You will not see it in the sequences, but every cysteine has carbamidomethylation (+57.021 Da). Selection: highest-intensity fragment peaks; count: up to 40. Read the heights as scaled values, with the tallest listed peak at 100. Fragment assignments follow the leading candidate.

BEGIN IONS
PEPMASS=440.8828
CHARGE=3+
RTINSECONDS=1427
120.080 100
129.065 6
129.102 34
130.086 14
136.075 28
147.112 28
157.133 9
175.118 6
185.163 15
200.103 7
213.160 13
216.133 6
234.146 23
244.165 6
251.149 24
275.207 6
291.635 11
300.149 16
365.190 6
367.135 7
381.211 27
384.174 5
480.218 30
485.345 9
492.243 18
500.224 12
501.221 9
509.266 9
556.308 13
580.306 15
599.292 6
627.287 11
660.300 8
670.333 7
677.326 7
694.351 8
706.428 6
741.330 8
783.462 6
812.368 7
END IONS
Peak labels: 147.112 = y1, 234.146 = y2, 381.211 = y3, 509.266 = y4, 580.306 = y5, 694.351 = y6, 251.149 = b2, 365.190 = b3, 480.218 = b4, 627.287 = b5, 741.330 = b6, 812.368 = b7, 129.102 = y1-H2O, 130.086 = y1-NH3, 216.133 = y2-H2O, 492.243 = y4-NH3, 677.326 = y6-NH3, 599.292 = a5, 200.103 = int AQ, 367.135 = int HND, 120.080 = imm(F)
Ranked matches:
#1 LHNDFNAQFSK (prob. 0.99)
Formula: C59H85N17O18
Calculated monoisotopic mass: 1319.6258 Da
Precursor mass error: +0.5 ppm
Share of listed intensity explained: 67%
Protein: Ubiquitin carboxyl-terminal hydrolase (usp-5, A0A8D9I6U5)
Location: 363-373
Protein's organism: Caenorhabditis elegans
Neutral mass: 1319.627 Da
Order not fixed by the main ion series: L1-H2

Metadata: Species: Caenorhabditis elegans. Sample conditions: material: embryos; treatment: heat stress (26 °C); extract: GFP-Trap immunoprecipitation. The digesting enzyme was trypsin. The measurements used Orbitrap Exploris 480 as the mass spectrometer and HCD for fragmentation.